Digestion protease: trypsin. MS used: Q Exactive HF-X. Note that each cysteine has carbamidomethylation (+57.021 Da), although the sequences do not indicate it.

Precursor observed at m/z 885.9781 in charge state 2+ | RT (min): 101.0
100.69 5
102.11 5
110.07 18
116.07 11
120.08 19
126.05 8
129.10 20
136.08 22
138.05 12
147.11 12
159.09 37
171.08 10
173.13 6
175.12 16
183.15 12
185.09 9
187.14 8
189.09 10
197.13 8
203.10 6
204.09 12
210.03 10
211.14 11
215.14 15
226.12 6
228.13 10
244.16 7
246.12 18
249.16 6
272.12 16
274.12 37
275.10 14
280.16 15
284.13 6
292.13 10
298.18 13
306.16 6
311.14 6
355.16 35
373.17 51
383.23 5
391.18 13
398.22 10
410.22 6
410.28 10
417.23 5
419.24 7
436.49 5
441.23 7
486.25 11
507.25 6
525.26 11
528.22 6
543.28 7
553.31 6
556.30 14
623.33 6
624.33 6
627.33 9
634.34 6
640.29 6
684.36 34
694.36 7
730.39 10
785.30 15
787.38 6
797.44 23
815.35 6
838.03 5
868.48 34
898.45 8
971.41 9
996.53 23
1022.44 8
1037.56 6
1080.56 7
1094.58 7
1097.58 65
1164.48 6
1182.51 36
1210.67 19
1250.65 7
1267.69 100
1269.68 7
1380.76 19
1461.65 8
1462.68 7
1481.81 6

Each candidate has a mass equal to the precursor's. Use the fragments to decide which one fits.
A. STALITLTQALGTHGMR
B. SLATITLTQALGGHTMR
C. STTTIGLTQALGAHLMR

C = STTTIGLTQALGAHLMR. For the b and y ions, the match counts are 3 for A, 2 for B and 16 for C.

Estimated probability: 99%
Annotated peaks: 110.07 -> H immonium, 171.08 -> b2-H2O+, 175.12 -> y1+, 185.09 -> internal TT-H2O, 187.14 -> internal TI-CO, 189.09 -> b2+, 197.13 -> internal TI-H2O, 203.10 -> internal TT, 215.14 -> internal TI, 272.12 -> b3-H2O+, 306.16 -> y2+, 373.17 -> b4-H2O+, 391.18 -> b4+, 419.24 -> y3+, 486.25 -> b5-H2O+, 543.28 -> b6-H2O+, 556.30 -> y4+, 627.33 -> y5+, 684.36 -> y6+, 797.44 -> y7+, 868.48 -> y8+, 996.53 -> y9+, 1080.56 -> y10-NH3+, 1097.58 -> y10+, 1210.67 -> y11+, 1250.65 -> y12-NH3+, 1267.69 -> y12+, 1380.76 -> y13+, 1481.81 -> y14+